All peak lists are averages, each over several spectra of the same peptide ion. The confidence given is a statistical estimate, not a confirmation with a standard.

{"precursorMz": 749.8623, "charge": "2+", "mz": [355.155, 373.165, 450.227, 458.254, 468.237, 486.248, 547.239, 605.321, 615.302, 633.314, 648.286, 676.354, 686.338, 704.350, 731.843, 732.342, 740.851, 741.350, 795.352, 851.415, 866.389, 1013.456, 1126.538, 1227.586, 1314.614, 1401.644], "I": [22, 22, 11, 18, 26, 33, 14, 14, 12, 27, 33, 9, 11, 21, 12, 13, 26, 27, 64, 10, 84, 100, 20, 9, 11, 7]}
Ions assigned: [(547.239, "y4"), (648.286, "y5 +T"), (795.352, "y6 +F"), (866.389, "y7 +A"), (1013.456, "y8 +F"), (1126.538, "y9 +I"), (1227.586, "y10 +T"), (1314.614, "y11 +S"), (1401.644, "y12 +S"), (373.165, "b4"), (486.248, "b5 +I"), (633.314, "b6 +F"), (704.350, "b7 +A"), (851.415, "b8 +F"), (355.155, "b4-H2O"), (468.237, "b5-H2O"), (615.302, "b6-H2O"), (686.338, "b7-H2O"), (458.254, "a5"), (605.321, "a6"), (676.354, "a7"), (740.851, "precursor-H2O++"), (741.350, "precursor-H2O++ M+1")]
Peptide call: PSSTIFAFTNEER (prob. 99%)
Modified residues: none
Elemental formula: C66H99N17O23
Explained intensity: 94%
Bonds covered: 9 of 12
Order taken from the database: N10-R13

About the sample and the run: Sample organism: Zea mays. These are CID spectra.